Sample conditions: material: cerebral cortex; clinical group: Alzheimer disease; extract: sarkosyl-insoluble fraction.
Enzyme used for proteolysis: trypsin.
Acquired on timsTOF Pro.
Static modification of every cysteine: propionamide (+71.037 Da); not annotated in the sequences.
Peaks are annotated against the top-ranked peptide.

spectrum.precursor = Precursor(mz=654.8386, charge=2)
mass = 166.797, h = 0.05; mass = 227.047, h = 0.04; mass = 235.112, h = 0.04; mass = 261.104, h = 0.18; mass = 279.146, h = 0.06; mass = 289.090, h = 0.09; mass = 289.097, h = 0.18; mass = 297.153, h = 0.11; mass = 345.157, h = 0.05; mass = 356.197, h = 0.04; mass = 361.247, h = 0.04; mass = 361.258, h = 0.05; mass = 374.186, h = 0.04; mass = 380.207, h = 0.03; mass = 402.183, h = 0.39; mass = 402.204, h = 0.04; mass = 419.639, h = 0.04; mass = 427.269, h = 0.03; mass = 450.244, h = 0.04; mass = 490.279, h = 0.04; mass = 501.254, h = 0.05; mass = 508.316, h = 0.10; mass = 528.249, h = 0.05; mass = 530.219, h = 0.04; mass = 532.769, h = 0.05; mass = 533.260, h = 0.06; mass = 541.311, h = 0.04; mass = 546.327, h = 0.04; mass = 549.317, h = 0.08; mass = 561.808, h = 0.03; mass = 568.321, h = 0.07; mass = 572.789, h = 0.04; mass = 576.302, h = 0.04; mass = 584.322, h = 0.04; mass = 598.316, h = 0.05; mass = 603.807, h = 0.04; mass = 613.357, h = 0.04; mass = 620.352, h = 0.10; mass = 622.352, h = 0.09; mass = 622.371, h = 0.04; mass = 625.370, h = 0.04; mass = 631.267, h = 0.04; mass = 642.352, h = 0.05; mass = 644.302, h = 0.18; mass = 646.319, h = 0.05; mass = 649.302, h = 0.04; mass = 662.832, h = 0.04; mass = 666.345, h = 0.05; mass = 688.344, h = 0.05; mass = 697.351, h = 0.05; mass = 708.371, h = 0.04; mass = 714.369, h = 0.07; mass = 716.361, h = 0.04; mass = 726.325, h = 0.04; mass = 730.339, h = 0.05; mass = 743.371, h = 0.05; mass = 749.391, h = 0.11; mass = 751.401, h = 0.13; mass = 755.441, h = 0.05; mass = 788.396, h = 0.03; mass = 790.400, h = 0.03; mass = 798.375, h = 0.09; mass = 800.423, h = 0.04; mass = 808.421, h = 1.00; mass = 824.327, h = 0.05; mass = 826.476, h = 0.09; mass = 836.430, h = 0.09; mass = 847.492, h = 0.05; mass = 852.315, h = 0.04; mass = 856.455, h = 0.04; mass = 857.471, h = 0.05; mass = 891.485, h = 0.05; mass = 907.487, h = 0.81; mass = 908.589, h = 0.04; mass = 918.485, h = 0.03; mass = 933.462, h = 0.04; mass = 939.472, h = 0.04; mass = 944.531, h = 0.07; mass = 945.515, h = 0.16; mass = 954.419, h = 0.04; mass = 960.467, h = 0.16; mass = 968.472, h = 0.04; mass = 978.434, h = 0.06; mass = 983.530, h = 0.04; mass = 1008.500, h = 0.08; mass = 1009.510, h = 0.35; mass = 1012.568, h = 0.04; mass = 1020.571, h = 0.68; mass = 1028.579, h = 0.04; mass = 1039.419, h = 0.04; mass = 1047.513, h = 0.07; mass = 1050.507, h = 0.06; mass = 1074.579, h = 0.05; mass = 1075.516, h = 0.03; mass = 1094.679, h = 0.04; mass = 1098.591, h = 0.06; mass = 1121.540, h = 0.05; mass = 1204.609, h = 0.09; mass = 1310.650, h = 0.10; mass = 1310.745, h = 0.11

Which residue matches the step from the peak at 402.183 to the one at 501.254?
That is a gap of 99.071, so it matches valine (V) (residue mass 99.068).

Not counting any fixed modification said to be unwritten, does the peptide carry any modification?
No, there is none to report.

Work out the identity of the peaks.
y3 = 361.247, y4 = 508.316, y5 = 622.352, y6 = 751.401, y7 = 808.421, y8 = 907.487, y9 = 1020.571, b2 = 289.097, b3 = 402.183, b4 = 501.254, y7-H2O = 790.400, a2 = 261.104, a3 = 374.186, precursor-NH3²⁺ = 646.319

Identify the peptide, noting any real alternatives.
NCLVGENFTIK - confident

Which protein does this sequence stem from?
Epithelial discoidin domain-containing receptor 1 (DDR1, Q08345), residues 771 to 781.